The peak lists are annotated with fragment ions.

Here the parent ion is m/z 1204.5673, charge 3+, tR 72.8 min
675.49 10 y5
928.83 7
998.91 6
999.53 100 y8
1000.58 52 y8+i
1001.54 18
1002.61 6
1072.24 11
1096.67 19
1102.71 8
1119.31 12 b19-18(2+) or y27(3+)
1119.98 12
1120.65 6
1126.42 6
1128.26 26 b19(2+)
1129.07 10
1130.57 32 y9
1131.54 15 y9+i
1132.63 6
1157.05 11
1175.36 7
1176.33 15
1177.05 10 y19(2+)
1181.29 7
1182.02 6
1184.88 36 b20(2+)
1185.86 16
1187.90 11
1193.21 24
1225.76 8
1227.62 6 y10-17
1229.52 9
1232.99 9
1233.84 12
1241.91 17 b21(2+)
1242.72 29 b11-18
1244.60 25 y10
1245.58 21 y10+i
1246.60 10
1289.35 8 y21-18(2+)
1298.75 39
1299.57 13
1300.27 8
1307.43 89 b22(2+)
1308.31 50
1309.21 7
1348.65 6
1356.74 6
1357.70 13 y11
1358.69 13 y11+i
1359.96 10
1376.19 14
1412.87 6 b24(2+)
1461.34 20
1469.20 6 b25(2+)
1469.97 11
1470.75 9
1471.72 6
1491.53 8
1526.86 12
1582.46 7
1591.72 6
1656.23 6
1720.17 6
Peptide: ADAQQNKFNKDQQS[Formyl]AFYEILNMPNLNEEQR
Est. probability: 0.30
Precursor neutral mass: 3610.680 Da

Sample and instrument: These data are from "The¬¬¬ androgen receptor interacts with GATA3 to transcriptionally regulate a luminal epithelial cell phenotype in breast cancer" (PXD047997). The sample analysed here came from Homo sapiens. Experimental condition: material: breast cancer cell line chromatin; extract: chromatin immunoprecipitation (RIME). The digest was prepared with trypsin. MS/MS on LTQ Orbitrap Velos, fragmentation by CID. Fragments were measured at unit resolution, so match them within 0.5 m/z.